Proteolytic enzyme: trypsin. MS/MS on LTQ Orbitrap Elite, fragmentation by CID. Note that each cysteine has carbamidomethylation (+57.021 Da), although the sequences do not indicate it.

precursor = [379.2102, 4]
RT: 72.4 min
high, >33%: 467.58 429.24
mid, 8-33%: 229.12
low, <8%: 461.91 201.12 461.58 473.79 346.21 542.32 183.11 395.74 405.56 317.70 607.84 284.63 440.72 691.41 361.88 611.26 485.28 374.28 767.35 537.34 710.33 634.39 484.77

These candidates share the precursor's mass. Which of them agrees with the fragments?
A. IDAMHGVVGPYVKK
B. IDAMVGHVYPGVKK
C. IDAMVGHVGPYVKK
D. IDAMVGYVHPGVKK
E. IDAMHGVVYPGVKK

Which one? A, IDAMHGVVGPYVKK. Compare the matched b and y ions: 17 for A, 11 for B, 15 for C, 8 for D and 13 for E.

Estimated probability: 0.99
Peaks accounted for:
201.12 → a(2)
229.12 → b(2)
284.63 → b(5)++
317.70 → y(5)++
346.21 → y(6)++
361.88 → y(10)+++
374.28 → y(3)
395.74 → y(7)++
405.56 → y(11)+++
429.24 → y(12)+++
440.72 → b(9)++
467.58 → y(13)+++
473.79 → y(9)++
537.34 → y(4)
542.32 → y(10)++
607.84 → y(11)++
634.39 → y(5)
691.41 → y(6)